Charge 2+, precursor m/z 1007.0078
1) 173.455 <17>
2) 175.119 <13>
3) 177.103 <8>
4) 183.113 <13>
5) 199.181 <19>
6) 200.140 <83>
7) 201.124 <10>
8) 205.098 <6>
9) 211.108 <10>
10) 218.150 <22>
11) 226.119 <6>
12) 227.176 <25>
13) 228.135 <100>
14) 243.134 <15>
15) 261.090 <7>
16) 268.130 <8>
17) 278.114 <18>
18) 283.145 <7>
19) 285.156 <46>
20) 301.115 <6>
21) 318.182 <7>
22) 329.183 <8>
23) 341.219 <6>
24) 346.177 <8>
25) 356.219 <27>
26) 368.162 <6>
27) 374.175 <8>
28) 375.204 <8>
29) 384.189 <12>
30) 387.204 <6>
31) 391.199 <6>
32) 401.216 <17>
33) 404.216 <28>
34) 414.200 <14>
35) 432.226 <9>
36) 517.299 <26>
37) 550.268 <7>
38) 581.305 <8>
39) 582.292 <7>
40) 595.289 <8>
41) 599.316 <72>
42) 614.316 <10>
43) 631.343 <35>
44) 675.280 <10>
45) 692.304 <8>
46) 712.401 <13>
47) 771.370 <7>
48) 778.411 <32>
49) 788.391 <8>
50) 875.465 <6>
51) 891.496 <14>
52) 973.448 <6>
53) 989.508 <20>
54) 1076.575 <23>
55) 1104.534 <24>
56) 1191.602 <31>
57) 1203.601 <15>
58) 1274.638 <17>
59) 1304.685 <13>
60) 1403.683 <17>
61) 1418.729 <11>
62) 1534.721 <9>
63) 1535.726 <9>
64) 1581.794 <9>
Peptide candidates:
* NIGFYNLDANLFNLGEAK [very strong, 99%]
Mods: none; Chemical formula: C92H137N23O28; Bonds covered: 13 of 17; Precursor neutral mass: 2012.001 Da
Marked peaks:
| m/z | ion |
|---|---|
| 177.103 | GF-CO internal |
| 200.140 | a2 |
| 201.124 | y2-NH3 |
| 205.098 | GF internal |
| 211.108 | b2-NH3 |
| 218.150 | y2 |
| 228.135 | b2 |
| 268.130 | b3-NH3 |
| 278.114 | YN internal |
| 285.156 | b3 |
| 301.115 | DAN internal |
| 318.182 | IGF internal |
| 329.183 | y3-H2O |
| 368.162 | GFY internal |
| 375.204 | NLF internal |
| 391.199 | YNL internal |
| 404.216 | y4 |
| 414.200 | NLDA internal |
| 432.226 | b4 |
| 517.299 | y5 |
| 595.289 | b5 |
| 614.316 | y6-NH3 |
| 631.343 | y6 |
| 692.304 | b6-NH3 |
| 778.411 | y7 |
| 891.496 | y8 |
| 1076.575 | y10 |
| 1191.602 | y11 |
| 1304.685 | y12 |
| 1418.729 | y13 |
| 1581.794 | y14 |

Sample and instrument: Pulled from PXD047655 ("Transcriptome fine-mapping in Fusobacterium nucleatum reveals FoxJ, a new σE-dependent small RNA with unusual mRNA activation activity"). Sample from Fusobacterium nucleatum subsp. nucleatum ATCC 23726. The sample: strain: ATCC 23726; material: cells; genome: NZ_CP028109.1. Protein cleavage by trypsin. Tandem mass spectra were obtained on Orbitrap Fusion by means of HCD fragmentation.